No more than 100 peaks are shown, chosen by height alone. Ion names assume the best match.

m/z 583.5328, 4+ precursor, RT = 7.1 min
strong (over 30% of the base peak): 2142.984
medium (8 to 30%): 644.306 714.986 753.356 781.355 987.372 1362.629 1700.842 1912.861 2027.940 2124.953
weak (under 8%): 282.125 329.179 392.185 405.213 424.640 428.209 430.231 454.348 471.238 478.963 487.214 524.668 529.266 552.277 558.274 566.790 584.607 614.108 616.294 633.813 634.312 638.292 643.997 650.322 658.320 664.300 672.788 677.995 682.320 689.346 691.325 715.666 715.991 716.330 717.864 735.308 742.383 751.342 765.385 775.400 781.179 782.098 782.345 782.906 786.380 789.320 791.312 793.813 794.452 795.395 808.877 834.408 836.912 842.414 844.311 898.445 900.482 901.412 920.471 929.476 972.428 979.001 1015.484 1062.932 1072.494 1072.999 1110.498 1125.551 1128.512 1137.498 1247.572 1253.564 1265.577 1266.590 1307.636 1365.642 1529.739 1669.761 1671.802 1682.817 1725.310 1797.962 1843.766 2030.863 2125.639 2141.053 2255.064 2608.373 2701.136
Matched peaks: y(8) = 789.320, b(6) = 644.306, b(7) +H = 781.355, b(9) +PH = 1015.484, b(10) +G = 1072.494, b(12)²⁺ +VK = 650.322, b(16) = 1700.842, b(19) +PDD = 2027.940, b(20) +D = 2142.984, b(20)³⁺ = 714.986, b(16)-H2O = 1682.817, b(16)-NH3²⁺ = 842.414, b(20)-H2O = 2124.953, a(7) = 753.356
Proposed peptide: [+42.0106]-SAARESHPHGVKRSASPDDDLG
ID confidence: strong, 90%
PTMs: acetylation on the N-terminus | Precursor mass error: +0.9 ppm | Explained intensity: 52% | Backbone bonds with an ion: 9 of 21 | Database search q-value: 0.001 | Source protein: Small acidic protein (Smap, Q9R0P4) | Protein's organism: Mus musculus | Measured neutral mass: 2330.102 Da | Order not fixed by the main ion series: S1-S6, P8-H9, V11-K12, R13-S14, A15-S16, P17-D19, L21-G22

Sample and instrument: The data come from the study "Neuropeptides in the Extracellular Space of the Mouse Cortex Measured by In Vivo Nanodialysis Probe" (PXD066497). Taxonomy: Mus musculus. Measurement was carried out with no protease digestion. Analysis was carried out on timsTOF Pro.